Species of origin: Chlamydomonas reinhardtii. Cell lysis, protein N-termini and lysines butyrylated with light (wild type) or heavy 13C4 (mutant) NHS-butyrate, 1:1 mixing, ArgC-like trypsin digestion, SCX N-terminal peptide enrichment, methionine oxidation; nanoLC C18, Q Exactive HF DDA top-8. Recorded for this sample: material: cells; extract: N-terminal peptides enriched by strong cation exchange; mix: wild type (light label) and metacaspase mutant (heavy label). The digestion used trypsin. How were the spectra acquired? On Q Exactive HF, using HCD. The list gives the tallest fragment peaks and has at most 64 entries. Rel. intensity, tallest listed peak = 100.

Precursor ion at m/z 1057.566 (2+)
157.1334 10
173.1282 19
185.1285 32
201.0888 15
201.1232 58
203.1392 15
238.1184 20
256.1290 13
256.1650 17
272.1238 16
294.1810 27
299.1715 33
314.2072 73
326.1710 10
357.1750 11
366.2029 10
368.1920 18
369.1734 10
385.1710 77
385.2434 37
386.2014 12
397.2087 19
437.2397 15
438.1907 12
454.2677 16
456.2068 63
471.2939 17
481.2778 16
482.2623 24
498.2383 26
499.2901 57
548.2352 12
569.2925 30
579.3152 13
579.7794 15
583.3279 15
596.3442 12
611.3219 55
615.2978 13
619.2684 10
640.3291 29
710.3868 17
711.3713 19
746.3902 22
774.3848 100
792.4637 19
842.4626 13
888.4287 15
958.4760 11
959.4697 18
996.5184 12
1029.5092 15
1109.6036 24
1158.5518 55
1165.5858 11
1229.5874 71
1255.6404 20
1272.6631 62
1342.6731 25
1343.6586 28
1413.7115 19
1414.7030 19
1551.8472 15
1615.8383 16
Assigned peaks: y(2) +AL 203.1392; y(9) 842.4626; y(16) 1615.8383; b(2) +SL 201.1232; b(3) +I 314.2072; b(4) +A 385.2434; b(5) +N 499.2901; b(6) +P 596.3442; b(8) +PV 792.4637; b(10) +GM[+15.9949] 996.5184; b(11) +I 1109.6036; b(12) +Y 1272.6631; y(2)-H2O 185.1285; y(3)-H2O 256.1650; y(16)-CH4SO 1551.8472; b(5)-H2O 481.2778; b(5)-NH3 482.2623; b(6)-NH3 579.3152; b(12)-NH3 1255.6404; a(2) 173.1282; a(5) 471.2939; int(PSA-H2O) 238.1184; int(PSA) 256.1290; int(AEA) 272.1238; int(PPV) 294.1810; int(IAN) 299.1715; int(PSAE) 385.1710; int(PSAEA) 456.2068; int(PPVGM[+15.9949]) 498.2383; int(PSAEAL) 569.2925; int(PPVGM[+15.9949]I) 611.3219
What it could be:
#1 SLIANPPVGM[+15.9949]IYPSAEALAAL [0.99]
PTMs: oxidation on M10
Molecular formula: C96H156N22O29S
Matched intensity: 57%
Bond coverage: 10 of 20
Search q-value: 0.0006
Neutral mass: 2113.117 Da